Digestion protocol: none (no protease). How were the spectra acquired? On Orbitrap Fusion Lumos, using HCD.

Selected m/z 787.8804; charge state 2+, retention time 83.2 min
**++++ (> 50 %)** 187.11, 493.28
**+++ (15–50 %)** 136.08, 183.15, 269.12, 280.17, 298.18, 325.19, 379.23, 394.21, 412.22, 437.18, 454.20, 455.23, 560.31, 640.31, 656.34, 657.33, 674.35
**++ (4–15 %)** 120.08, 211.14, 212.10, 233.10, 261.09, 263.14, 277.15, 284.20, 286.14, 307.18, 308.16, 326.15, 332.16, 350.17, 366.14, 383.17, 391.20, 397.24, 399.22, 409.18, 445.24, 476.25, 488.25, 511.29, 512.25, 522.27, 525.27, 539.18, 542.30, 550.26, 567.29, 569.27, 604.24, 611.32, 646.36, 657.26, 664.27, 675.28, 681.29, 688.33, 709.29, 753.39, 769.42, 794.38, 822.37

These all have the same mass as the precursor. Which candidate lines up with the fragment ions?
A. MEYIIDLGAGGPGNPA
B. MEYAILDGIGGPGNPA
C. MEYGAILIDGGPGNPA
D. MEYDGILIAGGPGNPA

Option D: MEYDGILIAGGPGNPA. Matched fragment ions of the b and y series: 6 for A, 5 for B, 5 for C and 10 for D.

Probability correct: 0.99
Fragment annotation: y_2 (187.11); y_5 (455.23); y_6 (512.25); y_7 (569.27); y_8 (640.31); y_9 (753.39); b_2 (261.09); b_4 (539.18); b_6 (709.29); b_7 (822.37); a_2 (233.10); a_6 (681.29); a_7 (794.38); internal-GGP (212.10); internal-PGN (269.12); internal-GIL (284.20); internal-DGI (286.14); internal-GPGN (326.15); internal-DGIL (399.22); immonium Y (136.08)